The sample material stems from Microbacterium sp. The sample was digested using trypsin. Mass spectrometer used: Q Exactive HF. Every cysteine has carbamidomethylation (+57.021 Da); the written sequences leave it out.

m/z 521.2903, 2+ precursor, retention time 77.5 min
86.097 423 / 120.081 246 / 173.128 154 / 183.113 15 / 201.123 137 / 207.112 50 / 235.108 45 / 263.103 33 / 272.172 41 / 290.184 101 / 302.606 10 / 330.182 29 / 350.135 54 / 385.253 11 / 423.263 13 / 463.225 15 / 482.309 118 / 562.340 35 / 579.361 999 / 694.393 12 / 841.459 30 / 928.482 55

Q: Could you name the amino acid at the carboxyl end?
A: Arginine [R].

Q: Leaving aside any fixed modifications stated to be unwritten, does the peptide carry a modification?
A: No modification to report.

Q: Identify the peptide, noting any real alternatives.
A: {"ISFDPPLPR": "high, 99%"}

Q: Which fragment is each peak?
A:
y2+ 272.172
y3+ 385.253
y4+ 482.309
y5+ 579.361
y5++ 290.184
y6+ 694.393
y7+ 841.459
y8+ 928.482
b2+ 201.123
b4+ 463.225
y5-NH3+ 562.340
b2-H2O+ 183.113
b3-H2O+ 330.182
a2+ 173.128
internal-SF-CO 207.112
internal-SF 235.108
internal-FD 263.103
internal-SFD 350.135
imm. L/I 86.097
imm. F 120.081

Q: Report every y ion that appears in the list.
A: y2, y3, y4, y5, y6, y7 and y8.

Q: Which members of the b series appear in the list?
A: b2 and b4.

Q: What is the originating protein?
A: Putative putrescine oxidase (MLI01_04260, A0A4Y4B193, Microbacterium maritypicum), residues 271 to 279; number of other genes with the same peptide: 1.

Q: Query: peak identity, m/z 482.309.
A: The signal at m/z 482.309 corresponds to y4+, namely the last 4 residues (PLPR), charge 1+.